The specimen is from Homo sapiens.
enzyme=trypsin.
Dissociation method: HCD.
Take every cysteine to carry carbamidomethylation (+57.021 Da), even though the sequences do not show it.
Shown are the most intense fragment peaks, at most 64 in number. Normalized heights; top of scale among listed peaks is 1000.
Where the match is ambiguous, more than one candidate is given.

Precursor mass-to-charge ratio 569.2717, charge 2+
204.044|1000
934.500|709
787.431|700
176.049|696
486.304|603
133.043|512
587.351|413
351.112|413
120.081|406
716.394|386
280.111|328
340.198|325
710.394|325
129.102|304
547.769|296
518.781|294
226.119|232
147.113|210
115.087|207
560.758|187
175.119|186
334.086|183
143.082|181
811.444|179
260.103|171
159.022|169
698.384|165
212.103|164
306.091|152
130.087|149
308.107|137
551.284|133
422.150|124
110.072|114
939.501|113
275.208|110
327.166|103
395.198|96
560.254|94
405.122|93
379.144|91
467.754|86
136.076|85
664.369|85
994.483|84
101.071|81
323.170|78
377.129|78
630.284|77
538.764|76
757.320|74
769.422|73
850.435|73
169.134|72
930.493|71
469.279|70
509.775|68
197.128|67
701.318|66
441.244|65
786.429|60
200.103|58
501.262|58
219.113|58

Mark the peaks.
120.08: F immonium, 129.10: y1-18, 130.09: y1-17, 133.04: C(cam) immonium, 147.11: y1, 176.05: a1, 204.04: b1, 212.10: internal-PN, 219.11: internal-FA, 275.21: y2, 340.20: internal-PNK, 351.11: b2, 422.15: b3, 441.24: internal-TPNK, 467.75: y8^2, 469.28: y4-17, 486.30: y4, 560.76: precursor-17^2, 587.35: y5, 698.38: y6-18, 716.39: y6, 769.42: y7-18, 787.43: y7, 934.50: y8

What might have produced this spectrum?
(carb)-CFAETPNKK (0.99)

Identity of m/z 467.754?
The signal at m/z 467.754 corresponds to y8^2, namely the last 8 residues (FAETPNKK), charge 2+.

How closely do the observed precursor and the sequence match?
Calculation gives m/z 569.2715, hence an error of +0.4 ppm.

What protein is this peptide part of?
116 kDa U5 small nuclear ribonucleoprotein component (EFTUD2, Q15029), residues 674 to 682.